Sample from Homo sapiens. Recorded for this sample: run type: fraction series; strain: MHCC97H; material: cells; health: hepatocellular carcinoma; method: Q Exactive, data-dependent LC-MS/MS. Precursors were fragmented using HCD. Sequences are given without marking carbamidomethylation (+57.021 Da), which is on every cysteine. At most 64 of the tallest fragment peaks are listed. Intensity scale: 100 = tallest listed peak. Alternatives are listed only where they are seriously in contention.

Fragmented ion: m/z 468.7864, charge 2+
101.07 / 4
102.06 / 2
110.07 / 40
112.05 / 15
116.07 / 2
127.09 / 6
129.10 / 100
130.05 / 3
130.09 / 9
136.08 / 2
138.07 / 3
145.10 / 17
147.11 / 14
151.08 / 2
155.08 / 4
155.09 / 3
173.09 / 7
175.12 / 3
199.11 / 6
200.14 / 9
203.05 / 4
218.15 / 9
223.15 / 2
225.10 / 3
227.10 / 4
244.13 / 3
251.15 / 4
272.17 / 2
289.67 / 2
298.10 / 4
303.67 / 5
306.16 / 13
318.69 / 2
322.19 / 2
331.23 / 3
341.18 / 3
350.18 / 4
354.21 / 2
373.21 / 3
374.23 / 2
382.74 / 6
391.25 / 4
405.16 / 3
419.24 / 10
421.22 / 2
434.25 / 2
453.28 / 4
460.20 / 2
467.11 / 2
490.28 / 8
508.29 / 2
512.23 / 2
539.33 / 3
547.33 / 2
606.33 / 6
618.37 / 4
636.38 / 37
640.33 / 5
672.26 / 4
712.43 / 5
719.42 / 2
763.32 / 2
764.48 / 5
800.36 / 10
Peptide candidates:
- TAKPAHIAK	0.99
PTMs: none
Elemental formula: C42H73N13O11
Calculated mass: 935.5553 Da
Precursor error: +3.2 ppm
Bonds covered: 6 of 8
Protein: E3 ubiquitin-protein ligase TRIP12 (TRIP12, Q14669)
Location: 1684-1692
Observed mass: 935.558 Da
Stretches of unproven order: T1-A2, A5-H6
Fragment assignments: 110.07 is imm. H, 129.10 is y(1)-H2O, 130.09 is y(1)-NH3, 145.10 is a(2), 147.11 is y(1), 155.08 is b(2)-H2O, 173.09 is b(2), 200.14 is y(2)-H2O, 218.15 is y(2), 303.67 is b(6) 2+, 306.16 is internal PAH, 318.69 is y(6) 2+, 322.19 is internal AHI, 331.23 is y(3), 382.74 is y(7) 2+, 419.24 is internal PAHI, 434.25 is internal KPAH, 490.28 is internal PAHIA, 539.33 is y(5), 606.33 is b(6), 636.38 is y(6), 719.42 is b(7), 764.48 is y(7)